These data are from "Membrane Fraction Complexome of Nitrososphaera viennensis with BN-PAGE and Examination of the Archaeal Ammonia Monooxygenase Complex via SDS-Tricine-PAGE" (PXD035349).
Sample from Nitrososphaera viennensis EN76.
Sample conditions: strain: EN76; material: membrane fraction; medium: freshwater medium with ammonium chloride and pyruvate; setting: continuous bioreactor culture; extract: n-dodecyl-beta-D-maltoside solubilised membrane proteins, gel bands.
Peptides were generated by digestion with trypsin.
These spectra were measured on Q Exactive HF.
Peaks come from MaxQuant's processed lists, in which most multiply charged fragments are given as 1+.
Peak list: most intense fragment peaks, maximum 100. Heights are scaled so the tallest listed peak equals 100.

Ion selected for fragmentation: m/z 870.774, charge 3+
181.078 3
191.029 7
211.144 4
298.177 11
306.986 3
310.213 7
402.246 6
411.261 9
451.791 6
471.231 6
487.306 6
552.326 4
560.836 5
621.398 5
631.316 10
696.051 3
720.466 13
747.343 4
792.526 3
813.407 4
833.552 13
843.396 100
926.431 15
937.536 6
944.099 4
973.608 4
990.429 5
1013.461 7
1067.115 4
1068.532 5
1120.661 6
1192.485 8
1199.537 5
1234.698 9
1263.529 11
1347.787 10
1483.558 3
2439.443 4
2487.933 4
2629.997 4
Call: TPVLPIVLSAENLADSM[Oxidation]PDNDNIR
Confidence: 99%
Chemical formula: C111H184N30O40S | Cleavages seen: 13 of 23 | Taxon: Nitrososphaera viennensis | Measured neutral mass: 2609.300 Da | Order not shown by the fragments: T1-V3, P5-I6, S9-E11, D15-S16, P18-D19, N20-D21, N22-R24
Fragment assignments: 402.25 [y3], 631.32 [y5], 843.40 [y7], 990.43 [y8], 1192.49 [y10], 1263.53 [y11], 298.18 [b3], 411.26 [b4], 621.40 [b6], 720.47 [b7], 833.55 [b8], 1120.66 [b11], 1234.70 [b12], 1347.79 [b13], 926.43 [y8-CH4SO], 1013.46 [y9-CH4SO], 1199.54 [y11-CH4SO], 973.61 [b10-H2O], 211.14 [LP internal], 310.21 [PVL internal]